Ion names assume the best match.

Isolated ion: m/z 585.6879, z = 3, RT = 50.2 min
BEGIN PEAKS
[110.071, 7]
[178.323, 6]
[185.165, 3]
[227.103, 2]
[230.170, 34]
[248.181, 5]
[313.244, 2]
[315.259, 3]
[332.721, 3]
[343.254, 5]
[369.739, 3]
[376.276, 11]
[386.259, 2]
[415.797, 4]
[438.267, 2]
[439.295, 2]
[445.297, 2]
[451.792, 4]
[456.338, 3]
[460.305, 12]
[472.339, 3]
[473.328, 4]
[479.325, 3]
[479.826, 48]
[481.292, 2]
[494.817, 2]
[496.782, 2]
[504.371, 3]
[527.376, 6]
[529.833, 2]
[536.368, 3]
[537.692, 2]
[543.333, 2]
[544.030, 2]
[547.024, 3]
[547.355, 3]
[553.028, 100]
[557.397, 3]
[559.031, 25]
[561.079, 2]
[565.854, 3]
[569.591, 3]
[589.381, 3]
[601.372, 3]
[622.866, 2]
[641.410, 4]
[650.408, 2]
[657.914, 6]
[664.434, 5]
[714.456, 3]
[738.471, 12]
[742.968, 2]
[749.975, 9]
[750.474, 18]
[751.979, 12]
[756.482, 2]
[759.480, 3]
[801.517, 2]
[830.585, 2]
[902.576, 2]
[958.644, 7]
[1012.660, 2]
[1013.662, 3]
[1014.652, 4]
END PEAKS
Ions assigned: y1 376.276 | y6(2+) 496.782 | b1 343.254 | b2 456.338 | b3 527.376 | b4 664.434 | b4(2+) 332.721 | b6(2+) 460.305 | y2-98 445.297 | y5-98 738.471 | y5-98(2+) 369.739 | y8-98(2+) 565.854 | y9-98(2+) 601.372 | y10-98(2+) 657.914 | b6-17 902.576 | b6-17(2+) 451.792 | a1 315.259 | p-98(3+) 553.028 | imm H 110.071 | tag ion 230.170
Peptide: (tmt)-LLAHVRPPVS(ph)K(tmt) [confident, 99%]
Modifications: a TMT 6/10/11-plex tag on the N-terminus, phosphorylation on S10 and a TMT 6/10/11-plex tag on K11
Chemical formula: C72[13C]8H138N19[15N]2O20P
Monoisotopic mass: 1754.0374 Da
Mass error: +2.6 ppm
Share of listed intensity explained: 50%
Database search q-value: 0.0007
Species: Mus musculus
Neutral mass: 1754.042 Da
Order not fixed by the main ion series: P7-S10

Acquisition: The sample originates from Mus musculus. Sample details: strain: C57BL/6J; material: quadriceps muscle; extract: TiO2 phosphopeptide enrichment (acetyl-lysine flow-through); sex: male; mixed groups: young, aged, aged + Corylin, pooled reference. Protein digestion was performed with trypsin. For these measurements the instrument was Orbitrap Fusion Lumos.